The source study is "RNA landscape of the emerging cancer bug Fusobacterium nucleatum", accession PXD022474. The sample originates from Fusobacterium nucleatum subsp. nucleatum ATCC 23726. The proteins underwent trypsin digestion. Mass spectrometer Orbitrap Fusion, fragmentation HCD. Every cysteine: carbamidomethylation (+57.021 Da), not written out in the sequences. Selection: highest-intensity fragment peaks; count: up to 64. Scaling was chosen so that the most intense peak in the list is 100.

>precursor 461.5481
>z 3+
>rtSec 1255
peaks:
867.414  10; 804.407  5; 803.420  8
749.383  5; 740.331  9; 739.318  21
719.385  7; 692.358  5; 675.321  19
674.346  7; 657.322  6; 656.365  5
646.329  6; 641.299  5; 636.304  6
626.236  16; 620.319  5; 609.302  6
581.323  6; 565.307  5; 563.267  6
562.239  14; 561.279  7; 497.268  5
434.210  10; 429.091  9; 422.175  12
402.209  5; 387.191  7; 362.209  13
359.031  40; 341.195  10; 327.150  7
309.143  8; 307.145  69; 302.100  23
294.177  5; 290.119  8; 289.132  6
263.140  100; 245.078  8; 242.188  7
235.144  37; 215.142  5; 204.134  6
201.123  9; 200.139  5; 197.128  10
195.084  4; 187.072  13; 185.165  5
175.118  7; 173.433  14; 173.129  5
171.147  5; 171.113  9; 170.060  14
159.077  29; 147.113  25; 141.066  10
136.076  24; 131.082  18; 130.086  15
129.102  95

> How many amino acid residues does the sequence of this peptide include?
Its length is 12 residues.

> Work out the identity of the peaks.
129.102 -> y1-18, 130.086 -> y1-17, 131.082 -> a2, 141.066 -> b2-18, 147.113 -> y1, 159.077 -> b2, 290.119 -> y2-17, 302.100 -> int. GED, 307.145 -> y2, 402.209 -> y7-64(2+), 422.175 -> y3, 434.210 -> y7(2+), 609.302 -> y11-64(2+), 626.236 -> y5, 641.299 -> y11(2+), 675.321 -> y6-64, 739.318 -> y6, 867.414 -> y7

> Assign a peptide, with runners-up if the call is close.
TGEDLKLGM[+15.9949]N[+0.9840]CK
Confidence: confident, 99%
Alternatives: none

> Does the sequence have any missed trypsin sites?
Missed cleavages: 1; C-terminal to K6.